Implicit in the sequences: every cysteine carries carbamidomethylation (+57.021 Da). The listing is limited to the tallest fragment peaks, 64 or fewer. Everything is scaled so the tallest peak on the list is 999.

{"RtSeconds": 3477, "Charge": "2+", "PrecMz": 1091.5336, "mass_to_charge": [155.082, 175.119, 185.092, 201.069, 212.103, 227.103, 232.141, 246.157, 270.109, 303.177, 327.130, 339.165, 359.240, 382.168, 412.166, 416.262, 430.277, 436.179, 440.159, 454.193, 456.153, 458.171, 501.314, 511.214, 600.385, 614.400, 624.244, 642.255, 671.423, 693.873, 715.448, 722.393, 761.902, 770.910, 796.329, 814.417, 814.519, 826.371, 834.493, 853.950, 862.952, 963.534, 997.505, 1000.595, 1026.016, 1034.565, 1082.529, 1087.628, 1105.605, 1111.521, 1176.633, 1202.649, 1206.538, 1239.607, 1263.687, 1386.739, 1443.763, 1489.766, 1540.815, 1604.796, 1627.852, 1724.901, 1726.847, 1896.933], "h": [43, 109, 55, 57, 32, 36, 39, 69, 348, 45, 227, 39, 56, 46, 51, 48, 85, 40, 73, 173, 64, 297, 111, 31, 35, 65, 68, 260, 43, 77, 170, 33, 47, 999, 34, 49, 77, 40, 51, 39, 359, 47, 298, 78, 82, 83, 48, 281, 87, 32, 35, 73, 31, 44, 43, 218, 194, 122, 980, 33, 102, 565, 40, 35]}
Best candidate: MGPGDPSPGPSDSWVTLAALAR (high)
Mods: none
Molecular formula: C95H148N26O31S
Calculated mass: 2181.0525 Da
Matched intensity: 84%
Backbone bonds with an ion: 19 of 21
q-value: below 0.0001
Observed mass: 2181.053 Da
Order not fixed by the main ion series: G4-D5, P10-S11
Labelled peaks: 155.082 -> internal GP; 175.119 -> y1+; 185.092 -> internal PS; 212.103 -> internal GPG; 246.157 -> y2+; 270.109 -> internal PGD; 327.130 -> internal GPGD; 339.165 -> internal PSPG; 359.240 -> y3+; 430.277 -> y4+; 440.159 -> b5-H2O+; 454.193 -> internal PGDPS; 458.171 -> b5+; 501.314 -> y5+; 614.400 -> y6+; 624.244 -> b7-H2O+; 642.255 -> b7+; 693.873 -> y13++; 715.448 -> y7+; 761.902 -> y15-H2O++; 770.910 -> y15++; 796.329 -> b9+; 814.519 -> y8+; 853.950 -> y17-H2O++; 862.952 -> y17++; 997.505 -> y20++; 1000.595 -> y9+; 1026.016 -> y21++; 1082.529 -> prec-H2O++; 1087.628 -> y10+; 1202.649 -> y11+; 1386.739 -> y13+; 1443.763 -> y14+; 1540.815 -> y15+; 1627.852 -> y16+; 1724.901 -> y17+; 1896.933 -> y19+

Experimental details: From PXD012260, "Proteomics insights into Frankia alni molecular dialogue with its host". The sample comes from Frankia alni ACN14a. Experimental condition: strain: ACN14a. The protease used was trypsin. Spectrometer: Q Exactive.